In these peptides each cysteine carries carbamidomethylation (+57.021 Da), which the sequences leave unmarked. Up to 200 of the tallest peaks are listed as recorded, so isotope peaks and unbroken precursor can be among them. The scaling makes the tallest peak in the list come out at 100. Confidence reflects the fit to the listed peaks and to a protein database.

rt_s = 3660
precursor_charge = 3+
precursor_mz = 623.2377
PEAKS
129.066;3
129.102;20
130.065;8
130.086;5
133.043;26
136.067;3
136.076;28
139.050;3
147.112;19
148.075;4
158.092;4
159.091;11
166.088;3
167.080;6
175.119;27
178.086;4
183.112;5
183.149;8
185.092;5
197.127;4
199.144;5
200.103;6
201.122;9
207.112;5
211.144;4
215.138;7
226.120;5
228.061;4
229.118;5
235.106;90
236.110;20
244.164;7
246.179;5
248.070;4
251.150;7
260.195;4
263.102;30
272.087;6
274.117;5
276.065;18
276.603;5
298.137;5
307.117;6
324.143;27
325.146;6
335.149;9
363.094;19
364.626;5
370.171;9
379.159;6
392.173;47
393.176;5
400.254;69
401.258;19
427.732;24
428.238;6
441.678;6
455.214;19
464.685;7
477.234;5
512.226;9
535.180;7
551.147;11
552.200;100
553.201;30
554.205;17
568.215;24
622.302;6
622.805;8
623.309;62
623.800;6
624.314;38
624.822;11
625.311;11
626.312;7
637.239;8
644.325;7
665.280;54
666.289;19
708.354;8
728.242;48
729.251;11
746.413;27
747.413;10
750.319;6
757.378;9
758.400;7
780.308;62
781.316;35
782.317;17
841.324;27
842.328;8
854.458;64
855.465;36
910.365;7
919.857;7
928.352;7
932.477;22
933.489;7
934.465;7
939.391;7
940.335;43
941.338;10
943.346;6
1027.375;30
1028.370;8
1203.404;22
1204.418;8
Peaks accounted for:
- 552.200: y4
- 780.308: y6
- 665.280: y5
- 728.242: b5
- 392.173: y3
- 940.335: y7
- 781.316: y6+i
- 1027.375: y8
- 553.201: y4+i
- 841.324: b6
- 324.143: b2
- 175.119: y1
- 133.043: imm C(cam)
- 568.215: b4
- 1203.404: b9
- 363.094: SCD internal
- 666.289: y5+i
- 276.065: DC internal
- 554.205: y4+2i
- 782.317: y6+2i
- 729.251: b5+i
- 159.091: imm W
- 941.338: y7+i
- 201.122: LS internal
- 335.149: y2
- 842.328: b6+i
- 1028.370: y8+i
- 464.685: b7(2+)
- 928.352: b7
- 535.180: y4-NH3
- 910.365: b7-H2O
- 325.146: b2+i
- 393.176: y3+i
- 276.603: y4(2+)
- 364.626: b5(2+)
- 183.112: LS-H2O internal
- 229.118: DL internal
- 158.092: y1-NH3
- 248.070: SC internal
Possible sequences:
* WHEDCLSCDLCGCR [0.99]
Mods: only the fixed ones
Matched intensity: 47%
Bond coverage: 11 of 13
Organism: Homo sapiens
Neutral mass: 1866.691 Da

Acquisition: Origin (species): Homo sapiens. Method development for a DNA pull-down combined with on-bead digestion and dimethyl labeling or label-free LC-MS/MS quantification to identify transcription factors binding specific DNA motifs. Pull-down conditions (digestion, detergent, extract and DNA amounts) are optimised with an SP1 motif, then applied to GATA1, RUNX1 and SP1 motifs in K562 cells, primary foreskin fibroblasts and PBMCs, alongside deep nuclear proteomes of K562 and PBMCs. Sample details: strain: K562; treatment: none (nuclear proteome); extract: nuclear extract, FASP digest; method: label-free, SAX fractionation; fraction: SAX pH 5. Fragmentation technique: HCD.